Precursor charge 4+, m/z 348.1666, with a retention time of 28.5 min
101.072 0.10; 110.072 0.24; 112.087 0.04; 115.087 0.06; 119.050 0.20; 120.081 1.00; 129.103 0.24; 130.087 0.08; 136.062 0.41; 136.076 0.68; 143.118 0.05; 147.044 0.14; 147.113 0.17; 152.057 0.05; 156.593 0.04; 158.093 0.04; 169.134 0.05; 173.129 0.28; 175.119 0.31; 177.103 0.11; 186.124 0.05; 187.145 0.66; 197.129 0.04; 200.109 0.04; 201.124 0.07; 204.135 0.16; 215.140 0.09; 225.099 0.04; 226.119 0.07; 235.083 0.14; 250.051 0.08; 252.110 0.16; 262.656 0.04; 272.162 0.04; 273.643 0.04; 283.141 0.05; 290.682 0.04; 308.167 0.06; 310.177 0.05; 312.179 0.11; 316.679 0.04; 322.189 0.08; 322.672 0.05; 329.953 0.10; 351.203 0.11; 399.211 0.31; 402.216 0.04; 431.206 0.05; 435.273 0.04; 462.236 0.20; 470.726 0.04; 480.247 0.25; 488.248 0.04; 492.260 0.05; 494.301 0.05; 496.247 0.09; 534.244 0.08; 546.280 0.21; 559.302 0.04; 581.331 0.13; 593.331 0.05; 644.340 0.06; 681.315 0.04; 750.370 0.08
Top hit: YNHPQGFFSHR
How sure: 99%
Modified residues: none; Chemical formula: C64H84N20O16; Calculated monoisotopic mass: 1388.6374 Da; Precursor error: -0.1 ppm; Matched intensity: 40%; Source protein: THO complex subunit 5 (THOC5, Q13769); Taxon: Homo sapiens; Order not fixed by the main ion series: Y1-H3, P4-Q5, G6-F7
Fragment annotation:
imm F 120.081
imm Y 136.076
y3 399.211
y1 175.119
imm H 110.072
y4 546.280
y2 312.179
imm Q 101.072
y6 750.370
y7-NH3^2 431.206
internal-PQG 283.141
y2^2 156.593
y4^2 273.643
y1-NH3 158.093
y3^2 200.109
y8^2 488.248
imm R-NH3 112.087

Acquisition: The sample under study is from Homo sapiens. The sample: treatment: vehicle (DMSO); time: 7 h; method: label-free. The peptides come from proteins digested with trypsin. MS/MS fragmentation: HCD.